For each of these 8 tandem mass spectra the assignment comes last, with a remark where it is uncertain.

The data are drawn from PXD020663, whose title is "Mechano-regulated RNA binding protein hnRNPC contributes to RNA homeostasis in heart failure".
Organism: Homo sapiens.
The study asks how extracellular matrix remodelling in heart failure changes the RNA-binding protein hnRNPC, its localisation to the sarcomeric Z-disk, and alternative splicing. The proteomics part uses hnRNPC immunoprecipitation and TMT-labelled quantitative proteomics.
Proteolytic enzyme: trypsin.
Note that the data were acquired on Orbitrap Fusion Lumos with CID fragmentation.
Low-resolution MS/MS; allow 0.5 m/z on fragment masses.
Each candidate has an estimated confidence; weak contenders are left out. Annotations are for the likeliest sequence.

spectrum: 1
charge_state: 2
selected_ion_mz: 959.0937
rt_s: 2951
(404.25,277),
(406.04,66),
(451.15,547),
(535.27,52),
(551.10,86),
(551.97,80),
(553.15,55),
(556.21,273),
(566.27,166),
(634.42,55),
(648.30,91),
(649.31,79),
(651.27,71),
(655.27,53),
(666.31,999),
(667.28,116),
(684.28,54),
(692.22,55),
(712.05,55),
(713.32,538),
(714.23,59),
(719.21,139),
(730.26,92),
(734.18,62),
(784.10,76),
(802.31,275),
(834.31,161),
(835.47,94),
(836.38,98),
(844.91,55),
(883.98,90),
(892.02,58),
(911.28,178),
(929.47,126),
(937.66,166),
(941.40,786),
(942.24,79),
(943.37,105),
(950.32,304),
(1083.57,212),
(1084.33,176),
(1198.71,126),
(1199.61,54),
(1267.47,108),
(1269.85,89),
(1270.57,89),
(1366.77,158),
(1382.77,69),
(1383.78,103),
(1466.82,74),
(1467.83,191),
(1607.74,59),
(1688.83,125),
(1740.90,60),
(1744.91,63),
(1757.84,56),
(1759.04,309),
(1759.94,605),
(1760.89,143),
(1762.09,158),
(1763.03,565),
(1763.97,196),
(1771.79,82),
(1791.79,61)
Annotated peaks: y1 +K[TMTpro] (451.15) | y3 +VT (651.27) | y4 +K[TMTpro] (1083.57) | y5 +D (1198.71) | y6 +A (1269.85) | y7 +L (1382.77) | b1 +[TMTpro]-T (406.04) | b3 +EL (648.30) | b4 +A (719.21) | b5 +D (834.31) | b8 +K[TMTpro]VT (1466.82) | p-H2O^2 (950.32) | b5 isotope (835.47) | y5 isotope (1199.61)
Match: [TMTpro]-TELADK[TMTpro]VTK[TMTpro]
How sure: near certain, 99%
Calculated mass: 1916.1764 Da
Protein's organism: Homo sapiens
Order taken from the database: V7-T8

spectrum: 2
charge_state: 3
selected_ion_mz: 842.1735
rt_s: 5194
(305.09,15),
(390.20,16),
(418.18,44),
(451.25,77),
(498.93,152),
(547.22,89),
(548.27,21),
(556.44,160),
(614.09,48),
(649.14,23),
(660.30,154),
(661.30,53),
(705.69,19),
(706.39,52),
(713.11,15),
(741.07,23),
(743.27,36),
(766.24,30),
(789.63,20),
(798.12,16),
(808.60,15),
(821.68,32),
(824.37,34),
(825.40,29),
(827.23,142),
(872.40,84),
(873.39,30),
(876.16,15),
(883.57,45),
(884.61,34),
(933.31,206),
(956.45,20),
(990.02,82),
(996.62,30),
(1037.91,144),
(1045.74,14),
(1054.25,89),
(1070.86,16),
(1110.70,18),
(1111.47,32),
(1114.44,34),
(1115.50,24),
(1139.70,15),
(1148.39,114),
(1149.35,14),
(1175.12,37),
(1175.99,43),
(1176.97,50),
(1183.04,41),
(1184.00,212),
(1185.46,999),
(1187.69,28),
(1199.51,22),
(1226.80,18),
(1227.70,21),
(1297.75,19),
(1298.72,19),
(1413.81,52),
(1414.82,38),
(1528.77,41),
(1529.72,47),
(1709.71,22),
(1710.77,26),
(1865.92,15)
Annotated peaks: y1 +K[TMTpro] (451.25) | y2 +K[TMTpro] (883.57) | y3 +L (996.62) | y3^2 (498.93) | y4^2 +D (556.44) | y6 +AD (1297.75) | y7^2 +L (706.39) | y9^2 +LE (827.23) | y11^2 +PD (933.31) | y12^2 +I (990.02) | y13^2 +E (1054.25) | b1 +[TMTpro]-I (418.18) | b2 +E (547.22) | b3 +I (660.30) | b5 +PD (872.40) | b7 +LE (1114.44) | b8 +L (1227.70) | b9 +A (1298.72) | b10 +D (1413.81) | b11 +D (1528.77) | b13^2 +LK[TMTpro] (1037.91) | b2 isotope (548.27) | b3 isotope (661.30) | b5 isotope (873.39) | b7 isotope (1115.50) | b10 isotope (1414.82) | b11 isotope (1529.72)
Match: [TMTpro]-IEIPDLELADDLK[TMTpro]K[TMTpro]
How sure: near certain, 99%
Calculated mass: 2523.4981 Da
Protein's organism: Homo sapiens
Order taken from the database: P4-D5, L6-E7

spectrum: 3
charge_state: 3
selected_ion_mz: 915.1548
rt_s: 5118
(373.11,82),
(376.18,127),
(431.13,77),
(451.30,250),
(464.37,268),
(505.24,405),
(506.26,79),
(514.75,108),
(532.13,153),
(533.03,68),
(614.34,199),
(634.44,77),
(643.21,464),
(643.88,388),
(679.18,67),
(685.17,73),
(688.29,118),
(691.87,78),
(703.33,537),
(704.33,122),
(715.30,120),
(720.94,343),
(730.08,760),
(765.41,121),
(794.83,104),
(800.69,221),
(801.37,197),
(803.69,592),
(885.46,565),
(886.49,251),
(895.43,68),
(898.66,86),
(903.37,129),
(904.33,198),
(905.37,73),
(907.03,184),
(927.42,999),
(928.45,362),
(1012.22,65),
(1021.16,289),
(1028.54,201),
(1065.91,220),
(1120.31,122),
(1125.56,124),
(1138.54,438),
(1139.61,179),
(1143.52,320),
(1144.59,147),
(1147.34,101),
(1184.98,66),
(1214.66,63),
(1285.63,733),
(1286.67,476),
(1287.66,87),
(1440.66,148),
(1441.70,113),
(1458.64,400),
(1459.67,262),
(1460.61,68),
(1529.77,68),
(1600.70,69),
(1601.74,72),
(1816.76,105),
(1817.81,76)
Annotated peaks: y1 +K[TMTpro] (451.30) | y2 +Y (614.34) | y3 +T (715.30) | y5 +PD (927.42) | y5^2 (464.37) | y6 +T (1028.54) | y6^2 (514.75) | y7 +D (1143.52) | y8 +A (1214.66) | y10 +PF (1458.64) | y10^2 (730.08) | y11^2 +F (803.69) | y15^2 (1021.16) | y17^2 +PT (1120.31) | y18^2 +E (1184.98) | b1 +[TMTpro]-A (376.18) | b2 +E (505.24) | b4 +PT (703.33) | b8 (1138.54) | b9 +F (1285.63) | b9^2 (643.21) | b10^2 +P (691.87) | b11 +F (1529.77) | b11^2 (765.41) | b12 +A (1600.70) | b12^2 (800.69) | b14 +DT (1816.76) | b17^2 +PDT (1065.91) | b18^2 +Y (1147.34) | y7-H2O (1125.56) | y10-H2O (1440.66) | y10-H2O^2 (720.94) | y13-H2O^2 (907.03) | y15-H2O^2 (1012.22) | b6-H2O (895.43) | b9-H2O^2 (634.44) | a6 (885.46) | y11-NH3^2 or y11-H2O^2 (794.83) | b2 isotope (506.26) | b4 isotope (704.33) | y5 isotope (928.45) | b8 isotope (1139.61) | y7 isotope (1144.59) | b9 isotope (1286.67) | y10-H2O isotope (1441.70) | y10 isotope (1459.67) | b12 isotope (1601.74) | b14 isotope (1817.81)
Match: [TMTpro]-AEPTPLPQFPFADTPDTYK[TMTpro]
How sure: near certain, 99%
Calculated mass: 2742.4402 Da
Protein's organism: Homo sapiens
Order taken from the database: P3-T4, P5-Q8, P15-D16

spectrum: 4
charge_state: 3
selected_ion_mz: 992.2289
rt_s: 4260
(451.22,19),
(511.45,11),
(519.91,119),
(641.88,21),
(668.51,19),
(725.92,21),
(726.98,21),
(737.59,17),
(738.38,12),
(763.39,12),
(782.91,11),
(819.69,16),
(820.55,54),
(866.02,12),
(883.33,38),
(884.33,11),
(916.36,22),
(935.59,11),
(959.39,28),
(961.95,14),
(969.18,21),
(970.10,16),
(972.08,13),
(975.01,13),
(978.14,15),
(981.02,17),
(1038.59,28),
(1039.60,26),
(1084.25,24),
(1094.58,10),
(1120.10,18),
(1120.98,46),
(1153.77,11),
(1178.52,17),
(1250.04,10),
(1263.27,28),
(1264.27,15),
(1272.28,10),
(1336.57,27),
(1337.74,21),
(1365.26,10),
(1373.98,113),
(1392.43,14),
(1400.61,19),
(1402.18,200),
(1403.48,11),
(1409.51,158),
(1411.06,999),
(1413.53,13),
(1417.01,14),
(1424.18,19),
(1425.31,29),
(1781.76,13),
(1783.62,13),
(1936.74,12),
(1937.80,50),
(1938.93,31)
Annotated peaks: y6 (1038.59) | y6^2 (519.91) | y8^2 +ED (641.88) | y16^2 (1084.25) | b7 (1336.57) | b8^2 +N (725.92) | b12^2 (969.18) | b14^2 +FR (1120.98) | b7 isotope (1337.74)
Match: [TMTpro]-K[TMTpro]AGTQIENIEEDFRNGLK[TMTpro]
How sure: very likely, 90%
Calculated mass: 2973.6705 Da
Order taken from the database: K1-A2, G3-E7, I9-E10, E11-D12, F13-R14, N15-K18

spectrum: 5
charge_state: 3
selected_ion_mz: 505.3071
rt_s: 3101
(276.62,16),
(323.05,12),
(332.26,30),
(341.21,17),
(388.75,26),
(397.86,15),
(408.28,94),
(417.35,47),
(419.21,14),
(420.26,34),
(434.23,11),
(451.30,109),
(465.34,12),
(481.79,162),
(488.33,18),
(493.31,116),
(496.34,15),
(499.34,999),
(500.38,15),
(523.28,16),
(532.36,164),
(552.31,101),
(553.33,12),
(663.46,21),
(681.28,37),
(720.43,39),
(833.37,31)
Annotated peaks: y1 +K[TMTpro] (451.30) | y2 +T (552.31) | y3 +E (681.28) | b4 (720.43) | b5 +I (833.37) | b5^2 (417.35) | b7^2 +ET (532.36) | y3-H2O (663.46) | y4-H2O^2 (388.75) | b5-H2O^2 (408.28) | b6^2 or y6-H2O^2 (481.79) | p-H2O^3 (499.34) | y2 isotope (553.33)
Match: [TMTpro]-TQSVIETK[TMTpro]
How sure: toss-up, 40%
Not ruled out: [TMTpro]-TQSVEITK[TMTpro] (long shot, 35%)
The order of two neighbouring residues is in doubt.

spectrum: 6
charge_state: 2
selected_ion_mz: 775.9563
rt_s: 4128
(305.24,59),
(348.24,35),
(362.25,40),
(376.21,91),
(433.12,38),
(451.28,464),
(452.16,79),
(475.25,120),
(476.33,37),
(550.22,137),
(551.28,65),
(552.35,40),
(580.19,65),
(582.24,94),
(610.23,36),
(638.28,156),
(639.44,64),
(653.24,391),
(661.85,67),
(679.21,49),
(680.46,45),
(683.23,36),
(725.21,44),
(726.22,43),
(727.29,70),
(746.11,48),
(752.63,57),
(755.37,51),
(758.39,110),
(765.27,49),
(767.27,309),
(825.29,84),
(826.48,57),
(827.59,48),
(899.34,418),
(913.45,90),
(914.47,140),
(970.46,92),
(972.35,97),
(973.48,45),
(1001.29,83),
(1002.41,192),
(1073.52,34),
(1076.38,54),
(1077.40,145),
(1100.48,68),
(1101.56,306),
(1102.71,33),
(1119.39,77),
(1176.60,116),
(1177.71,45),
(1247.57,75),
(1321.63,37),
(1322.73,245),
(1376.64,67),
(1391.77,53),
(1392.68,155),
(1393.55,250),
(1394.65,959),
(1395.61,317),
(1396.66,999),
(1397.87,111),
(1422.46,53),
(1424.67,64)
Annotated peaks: y1 +K[TMTpro] (451.28) | y2 +V (550.22) | y5 +SFE (913.45) | y6 +Y (1076.38) | b1 +[TMTpro]-G (362.25) | b2 +L (475.25) | b3 +Y (638.28) | b4 +S (725.21) | b7 +FEV (1100.48) | a3 (610.23) | p-H2O^2 (767.27) | y1 isotope (452.16) | b2 isotope (476.33) | y2 isotope (551.28) | b3 isotope (639.44)
Match: [TMTpro]-GLYSFEVK[TMTpro]
How sure: near certain, 99%
Calculated mass: 1549.9001 Da
Protein's organism: Homo sapiens
Order taken from the database: F5-E6

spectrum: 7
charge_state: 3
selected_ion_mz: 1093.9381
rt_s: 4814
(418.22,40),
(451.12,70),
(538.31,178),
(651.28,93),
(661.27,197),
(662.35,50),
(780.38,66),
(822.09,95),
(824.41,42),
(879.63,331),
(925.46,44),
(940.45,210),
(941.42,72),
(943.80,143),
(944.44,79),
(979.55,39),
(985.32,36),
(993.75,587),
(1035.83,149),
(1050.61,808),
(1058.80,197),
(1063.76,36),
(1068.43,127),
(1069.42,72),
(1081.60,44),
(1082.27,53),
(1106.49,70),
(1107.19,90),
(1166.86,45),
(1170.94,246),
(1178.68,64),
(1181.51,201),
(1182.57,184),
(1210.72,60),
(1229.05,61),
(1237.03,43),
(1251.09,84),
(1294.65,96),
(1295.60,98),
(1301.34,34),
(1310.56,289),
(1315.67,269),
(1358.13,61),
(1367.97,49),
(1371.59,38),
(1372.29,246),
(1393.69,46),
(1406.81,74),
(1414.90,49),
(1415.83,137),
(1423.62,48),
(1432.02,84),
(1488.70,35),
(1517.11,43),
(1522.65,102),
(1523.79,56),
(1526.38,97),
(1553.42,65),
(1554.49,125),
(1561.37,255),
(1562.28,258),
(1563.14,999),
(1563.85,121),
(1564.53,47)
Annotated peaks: y1 +K[TMTpro] (451.12) | y2 +S (538.31) | y3 +I (651.28) | y4 +E (780.38) | y5 +C[Carbamidomethyl] (940.45) | y6 +Q (1068.43) | y7 +L (1181.51) | y8 +I (1294.65) | y9 +V (1393.69) | y10 +E (1522.65) | y12^2 +K[TMTpro]D (1035.83) | y16^2 (1229.05) | y17^2 +Y (1310.56) | y19^2 +QD (1432.02) | b1 +[TMTpro]-L (418.22) | b3 +QD (661.27) | b4 +Y (824.41) | b5 +T (925.46) | b7 +GV (1081.60) | b9^2 +EK[TMTpro] (822.09) | b10^2 +D (879.63) | b11^2 +E (943.80) | b12^2 +V (993.75) | b14^2 +IL (1106.49) | b15^2 +Q (1170.94) | b16^2 +C[Carbamidomethyl] (1251.09) | b17^2 +E (1315.67) | b18^2 +I (1371.59) | b3 isotope (662.35) | y5 isotope (941.42) | y6 isotope (1069.42) | y8 isotope (1295.60) | y10 isotope (1523.79)
Match: [TMTpro]-LQDYTGVEK[TMTpro]DEVILQC[Carbamidomethyl]EISK[TMTpro]
How sure: near certain, 99%
Calculated mass: 3278.7890 Da
Protein's organism: Homo sapiens
Order taken from the database: Q2-D3, G6-V7

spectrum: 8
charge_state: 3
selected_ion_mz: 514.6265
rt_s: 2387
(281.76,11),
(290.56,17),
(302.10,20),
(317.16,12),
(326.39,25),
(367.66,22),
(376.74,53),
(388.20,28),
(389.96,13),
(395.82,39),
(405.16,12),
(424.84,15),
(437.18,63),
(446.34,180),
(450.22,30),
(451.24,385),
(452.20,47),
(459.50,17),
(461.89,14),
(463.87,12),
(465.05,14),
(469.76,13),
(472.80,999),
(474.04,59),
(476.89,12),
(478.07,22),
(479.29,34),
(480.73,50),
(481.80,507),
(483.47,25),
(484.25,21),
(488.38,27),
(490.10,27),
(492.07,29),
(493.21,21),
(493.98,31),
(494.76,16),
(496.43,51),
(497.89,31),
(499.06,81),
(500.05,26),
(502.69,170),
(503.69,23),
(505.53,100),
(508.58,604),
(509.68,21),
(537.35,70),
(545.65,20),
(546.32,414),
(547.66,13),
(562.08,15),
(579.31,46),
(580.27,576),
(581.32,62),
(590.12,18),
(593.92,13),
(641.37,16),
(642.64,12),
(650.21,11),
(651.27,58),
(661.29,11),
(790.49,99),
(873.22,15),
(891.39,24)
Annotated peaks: y1 +K[TMTpro] (451.24) | y2 +E (580.27) | y3 +A (651.27) | y4^2 +T (376.74) | b5 (790.49) | b5^2 (395.82) | b6 +T (891.39) | b6^2 (446.34) | b7^2 +A (481.80) | b8^2 +E (546.32) | b7-H2O^2 (472.80) | p-H2O^3 (508.58) | y1 isotope (452.20) | y2 isotope (581.32)
Match: [TMTpro]-AVDAETAEK[TMTpro]
How sure: near certain, 99%
Calculated mass: 1540.8594 Da
Protein's organism: Streptococcus sp.
Order taken from the database: A1-E5